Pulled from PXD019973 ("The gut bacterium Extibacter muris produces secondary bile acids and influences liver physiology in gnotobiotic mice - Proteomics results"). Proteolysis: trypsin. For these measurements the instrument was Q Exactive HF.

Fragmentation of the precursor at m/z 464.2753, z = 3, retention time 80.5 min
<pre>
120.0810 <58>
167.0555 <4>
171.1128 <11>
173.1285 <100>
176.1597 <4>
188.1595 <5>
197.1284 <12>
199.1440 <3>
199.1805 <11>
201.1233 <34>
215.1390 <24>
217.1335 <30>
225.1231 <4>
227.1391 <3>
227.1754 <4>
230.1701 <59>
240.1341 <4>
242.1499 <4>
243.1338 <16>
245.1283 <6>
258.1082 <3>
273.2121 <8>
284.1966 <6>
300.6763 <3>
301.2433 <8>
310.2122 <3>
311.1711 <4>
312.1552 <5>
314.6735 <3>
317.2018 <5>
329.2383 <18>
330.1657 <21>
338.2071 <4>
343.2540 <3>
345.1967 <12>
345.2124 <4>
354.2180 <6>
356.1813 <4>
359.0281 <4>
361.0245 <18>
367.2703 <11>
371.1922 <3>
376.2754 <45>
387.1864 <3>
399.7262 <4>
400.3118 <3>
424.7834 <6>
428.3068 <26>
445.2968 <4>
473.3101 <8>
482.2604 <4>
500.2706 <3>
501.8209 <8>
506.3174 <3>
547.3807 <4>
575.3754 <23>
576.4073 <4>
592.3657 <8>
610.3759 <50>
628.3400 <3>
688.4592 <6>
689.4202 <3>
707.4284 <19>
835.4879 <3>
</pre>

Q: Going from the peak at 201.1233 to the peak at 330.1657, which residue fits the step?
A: The interval measures 129.0424 and matches glutamate (E), residue mass 129.0426.

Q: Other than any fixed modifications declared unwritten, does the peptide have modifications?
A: Yes, it bears a TMT 6/10/11-plex tag on K11.

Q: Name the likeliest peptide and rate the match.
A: SLEIIGAPFSK(tmt) - 99%

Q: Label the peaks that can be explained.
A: y1 376.2754, y3 610.3759, y4 707.4284, y4++ 354.2180, y6 835.4879, b2 201.1233, b3 330.1657, y2-H2O 445.2968, y3-H2O 592.3657, y4-H2O 689.4202, y4-H2O++ 345.2124, b3-H2O 312.1552, a2 173.1285, int IG 171.1128, int II-CO 199.1805, int LE-CO 215.1390, int PF-CO 217.1335, int LE-H2O 225.1231, int II 227.1754, int IGA 242.1499, int LE 243.1338, int PF 245.1283, int IIG 284.1966, imm. F 120.0810, whole tag 230.1701